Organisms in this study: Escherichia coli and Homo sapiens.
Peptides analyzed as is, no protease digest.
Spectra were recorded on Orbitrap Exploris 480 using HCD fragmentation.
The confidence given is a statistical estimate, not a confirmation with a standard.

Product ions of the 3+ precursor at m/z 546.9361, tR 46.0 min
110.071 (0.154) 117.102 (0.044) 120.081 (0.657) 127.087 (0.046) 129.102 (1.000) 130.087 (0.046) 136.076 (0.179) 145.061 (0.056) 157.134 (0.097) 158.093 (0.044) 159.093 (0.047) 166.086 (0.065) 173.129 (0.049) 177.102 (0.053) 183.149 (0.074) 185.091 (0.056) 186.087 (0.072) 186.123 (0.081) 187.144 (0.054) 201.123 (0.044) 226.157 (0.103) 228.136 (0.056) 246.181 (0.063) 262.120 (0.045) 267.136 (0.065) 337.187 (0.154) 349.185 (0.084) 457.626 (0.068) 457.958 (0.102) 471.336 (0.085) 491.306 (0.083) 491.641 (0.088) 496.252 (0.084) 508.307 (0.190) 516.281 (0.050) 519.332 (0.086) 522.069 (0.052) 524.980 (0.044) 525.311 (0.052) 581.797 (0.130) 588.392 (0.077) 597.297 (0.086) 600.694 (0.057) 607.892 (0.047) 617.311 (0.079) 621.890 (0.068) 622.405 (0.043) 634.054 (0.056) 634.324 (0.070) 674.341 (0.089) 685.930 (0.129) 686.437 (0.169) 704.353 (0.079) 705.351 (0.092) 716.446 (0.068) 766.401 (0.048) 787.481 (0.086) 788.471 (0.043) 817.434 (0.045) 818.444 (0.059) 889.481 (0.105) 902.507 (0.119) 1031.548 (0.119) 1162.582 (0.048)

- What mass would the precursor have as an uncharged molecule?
  The m/z less the proton mass (1.00728), all multiplied by 3, is 1637.786 Da.

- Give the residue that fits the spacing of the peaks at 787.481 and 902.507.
  gap=115.026; residue=aspartate (D); residue mass=115.027

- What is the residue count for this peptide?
  It contains 15 residues.

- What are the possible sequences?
  #1 SGFNAMEDAQTLRKA [high]

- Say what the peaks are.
  588.392 (y5+), 716.446 (y6+), 787.481 (y7+), 902.507 (y8+), 1031.548 (y9+), 516.281 (y9++), 1162.582 (y10+), 581.797 (y10++), 617.311 (y11++), 674.341 (y12++), 145.061 (b2+), 201.123 (y2-NH3+), 120.081 (imm. F)

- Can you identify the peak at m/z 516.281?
  It is y9++ at m/z 516.281: the last 9 residues (EDAQTLRKA), charge 2+.